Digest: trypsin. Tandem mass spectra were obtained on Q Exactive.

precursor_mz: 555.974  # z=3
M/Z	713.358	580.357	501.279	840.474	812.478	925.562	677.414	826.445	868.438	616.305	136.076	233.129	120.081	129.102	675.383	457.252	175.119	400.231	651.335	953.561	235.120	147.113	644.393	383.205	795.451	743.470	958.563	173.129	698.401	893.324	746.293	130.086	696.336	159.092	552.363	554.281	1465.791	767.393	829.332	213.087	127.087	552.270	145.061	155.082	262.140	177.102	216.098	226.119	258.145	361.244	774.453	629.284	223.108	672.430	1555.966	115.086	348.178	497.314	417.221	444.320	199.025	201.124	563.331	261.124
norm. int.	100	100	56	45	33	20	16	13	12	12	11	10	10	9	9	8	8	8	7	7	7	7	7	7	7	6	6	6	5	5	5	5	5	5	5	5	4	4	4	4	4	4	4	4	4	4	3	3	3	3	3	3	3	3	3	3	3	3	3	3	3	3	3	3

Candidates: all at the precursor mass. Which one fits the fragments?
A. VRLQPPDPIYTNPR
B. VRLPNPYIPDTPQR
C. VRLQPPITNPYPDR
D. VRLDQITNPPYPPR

VRLPNPYIPDTPQR, option B.

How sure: 0.99
Annotation: y6 at 713.36, b5 at 580.36, y4 at 501.28, b7 at 840.47, a7 at 812.48, a8 at 925.56, b6 at 677.41, y7 at 826.45, y5 at 616.31, imm(Y) at 136.08, int(PY-CO) at 233.13, y1 at 175.12, y3 at 400.23, b8 at 953.56, y3-NH3 at 383.21, y6-NH3 at 696.34, a5 at 552.36, int(PD) at 213.09, int(PQ) at 226.12, y6-H2O^2 at 348.18, b5-NH3 at 563.33, int(PY) at 261.12
Probable second peptide in the scan: SGAVIPHVYAAGEVTGGVHGANR (4+, m/z 555.54): b2 at 145.06, b3 at 216.10, y4 at 417.22, y5 at 554.28, y8 at 767.39, y9 at 868.44